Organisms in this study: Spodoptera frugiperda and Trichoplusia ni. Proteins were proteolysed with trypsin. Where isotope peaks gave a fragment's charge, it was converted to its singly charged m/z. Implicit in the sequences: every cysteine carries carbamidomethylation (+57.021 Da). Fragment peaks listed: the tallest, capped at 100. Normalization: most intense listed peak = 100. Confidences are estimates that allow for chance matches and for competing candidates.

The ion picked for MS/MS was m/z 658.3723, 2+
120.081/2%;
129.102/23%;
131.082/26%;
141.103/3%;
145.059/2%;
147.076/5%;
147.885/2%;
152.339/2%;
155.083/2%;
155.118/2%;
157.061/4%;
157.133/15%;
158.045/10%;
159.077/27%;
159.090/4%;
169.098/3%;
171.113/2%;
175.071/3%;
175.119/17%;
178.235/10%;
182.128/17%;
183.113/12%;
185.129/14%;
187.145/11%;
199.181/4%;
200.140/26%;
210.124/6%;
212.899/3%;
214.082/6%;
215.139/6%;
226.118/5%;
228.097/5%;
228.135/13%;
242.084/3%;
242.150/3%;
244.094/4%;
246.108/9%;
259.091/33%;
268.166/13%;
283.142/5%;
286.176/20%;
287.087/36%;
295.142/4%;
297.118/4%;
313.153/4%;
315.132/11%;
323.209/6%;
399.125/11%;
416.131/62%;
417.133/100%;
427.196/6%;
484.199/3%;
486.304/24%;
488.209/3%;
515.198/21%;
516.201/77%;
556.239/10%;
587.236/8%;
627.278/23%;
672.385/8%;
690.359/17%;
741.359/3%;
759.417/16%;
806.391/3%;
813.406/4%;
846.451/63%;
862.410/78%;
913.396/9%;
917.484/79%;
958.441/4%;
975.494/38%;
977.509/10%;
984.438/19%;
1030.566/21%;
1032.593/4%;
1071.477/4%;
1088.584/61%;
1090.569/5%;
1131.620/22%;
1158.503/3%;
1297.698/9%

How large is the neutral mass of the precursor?
That works out to 1314.730 Da: (m/z − 1.00728) × 2.

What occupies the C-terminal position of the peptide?
R, arginine.

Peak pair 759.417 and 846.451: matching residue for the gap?
It works out to 87.034, which fits serine (S) (residue mass 87.032).

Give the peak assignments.
- a2, 157.13
- imm W, 159.09
- y1, 175.12
- b2, 185.13
- int(ASS-H2O), 228.10
- int(ASS), 246.11
- b3-H2O, 268.17
- b3, 286.18
- y4, 486.30
- y5, 672.39
- y6, 759.42
- y7, 846.45
- y8, 917.48
- y9, 1030.57
- y10, 1131.62

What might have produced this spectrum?
ALTLASSWPLTR
Posterior probability: 99%

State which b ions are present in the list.
b2 and b3.

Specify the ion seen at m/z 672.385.
m/z 672.385 is identified as y5, representing the last 5 residues (WPLTR), charge 1+.

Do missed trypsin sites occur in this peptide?
No, none.

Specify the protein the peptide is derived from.
Myosin-I heavy chain isoform X1 (LOC118275869, A0A9R0EQR9, Spodoptera frugiperda), residues 2155 to 2166; number of other genes with the same peptide: 1.